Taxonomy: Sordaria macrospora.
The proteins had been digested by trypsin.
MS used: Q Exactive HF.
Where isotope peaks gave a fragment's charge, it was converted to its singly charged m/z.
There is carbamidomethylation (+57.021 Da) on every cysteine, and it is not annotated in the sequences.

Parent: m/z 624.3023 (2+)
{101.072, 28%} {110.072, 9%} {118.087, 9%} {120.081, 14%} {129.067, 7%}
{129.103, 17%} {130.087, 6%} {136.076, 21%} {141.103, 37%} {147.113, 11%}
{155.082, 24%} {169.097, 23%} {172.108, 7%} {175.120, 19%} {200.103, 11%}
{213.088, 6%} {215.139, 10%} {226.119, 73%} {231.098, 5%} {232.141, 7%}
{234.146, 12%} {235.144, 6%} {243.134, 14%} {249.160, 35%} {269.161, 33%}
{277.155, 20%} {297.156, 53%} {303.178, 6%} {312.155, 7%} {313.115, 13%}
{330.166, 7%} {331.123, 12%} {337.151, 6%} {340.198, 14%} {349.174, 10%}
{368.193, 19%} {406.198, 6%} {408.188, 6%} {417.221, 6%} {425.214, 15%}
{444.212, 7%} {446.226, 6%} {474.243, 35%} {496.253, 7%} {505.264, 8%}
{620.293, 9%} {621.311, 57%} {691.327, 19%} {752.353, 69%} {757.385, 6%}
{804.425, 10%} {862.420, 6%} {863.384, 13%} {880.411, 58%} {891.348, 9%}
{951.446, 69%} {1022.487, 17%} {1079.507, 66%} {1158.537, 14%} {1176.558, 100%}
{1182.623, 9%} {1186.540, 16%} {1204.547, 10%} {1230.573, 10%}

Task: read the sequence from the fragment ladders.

Given a precursor m/z of 624.3023 and a charge of 2+, the neutral mass equals 1246.590 Da.

Stepping through the y ions from the C-terminus, beginning from water plus a proton (19.018):
y1 175.120: +156.102 = R
y2 232.141: +57.021 = G
y3 303.178: +71.037 = A
y4 417.221: +114.043 = N
y5 474.243: +57.022 = G
y6 621.311: +147.068 = F
y7 752.353: +131.042 = M
y8 880.411: +128.058 = Q
y9 951.446: +71.035 = A
y10 1022.487: +71.041 = A
y11 1079.507: +57.020 = G
y12 1176.558: +97.051 = P
Final y -> MH+: 71.04 = A

The b series goes from the N-terminus, and its starting value is a proton (1.007):
b2 169.097: +168.090 = a gap that may be A + P (this step gives no order)
b3 226.119: +57.022 = G
b4 297.156: +71.037 = A
b5 368.193: +71.037 = A
b6 496.253: +128.060 = Q

The matching sequence is APGAAQMFGNAGR, which has a calculated mass of 1246.588 Da.

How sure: confident
Peak assignments:
m/z 101.072: imm. Q
m/z 120.081: imm. F
m/z 129.067: int(GA)
m/z 141.103: a2
m/z 155.082: int(PG)
m/z 169.097: b2
m/z 172.108: int(AQ-28)
m/z 175.120: y1
m/z 200.103: int(AQ)
m/z 226.119: b3
m/z 232.141: y2
m/z 269.161: a4
m/z 297.156: b4
m/z 303.178: y3
m/z 340.198: a5
m/z 368.193: b5
m/z 417.221: y4
m/z 425.214: int(PGAAQ)
m/z 474.243: y5
m/z 496.253: b6
m/z 621.311: y6
m/z 752.353: y7
m/z 863.384: y8-17
m/z 880.411: y8
m/z 951.446: y9
m/z 1022.487: y10
m/z 1079.507: y11
m/z 1176.558: y12